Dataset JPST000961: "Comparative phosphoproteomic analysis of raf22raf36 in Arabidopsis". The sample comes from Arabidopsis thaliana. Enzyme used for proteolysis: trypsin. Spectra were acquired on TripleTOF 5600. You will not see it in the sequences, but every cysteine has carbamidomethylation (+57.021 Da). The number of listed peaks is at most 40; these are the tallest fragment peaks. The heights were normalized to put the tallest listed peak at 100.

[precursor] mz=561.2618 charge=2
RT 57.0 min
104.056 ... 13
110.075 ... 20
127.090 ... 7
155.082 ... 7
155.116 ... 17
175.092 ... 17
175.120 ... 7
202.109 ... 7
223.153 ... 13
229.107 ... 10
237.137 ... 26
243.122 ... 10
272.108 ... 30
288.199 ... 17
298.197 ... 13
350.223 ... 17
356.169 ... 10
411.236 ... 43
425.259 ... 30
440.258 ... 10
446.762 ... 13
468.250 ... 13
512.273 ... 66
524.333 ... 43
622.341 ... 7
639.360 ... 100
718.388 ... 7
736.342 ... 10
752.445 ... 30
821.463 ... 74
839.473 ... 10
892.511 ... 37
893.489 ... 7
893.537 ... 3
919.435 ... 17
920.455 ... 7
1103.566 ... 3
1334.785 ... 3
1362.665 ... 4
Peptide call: MAS(ph)IDVHLR
Posterior probability: 0.99
Modified residues: phosphorylation on S3
Precursor error: -0.9 ppm
Intensity explained: 68%
Bond coverage: 6 of 8
Precursor neutral mass: 1120.509 Da
Residues the ladder does not order: M1-A2, H7-L8
Marked peaks: 639.360 y5+ | 821.463 y7-H3PO4+ | 512.273 parent-H3PO4++ | 411.236 y7-H3PO4++ | 524.333 y4+ | 892.511 y8-H3PO4+ | 425.259 y3+ | 272.108 b3-H3PO4+ | 752.445 y6+ | 237.137 internal VH | 175.092 a2+ | 919.435 y7+ | 736.342 b7-H3PO4+ | 175.120 y1+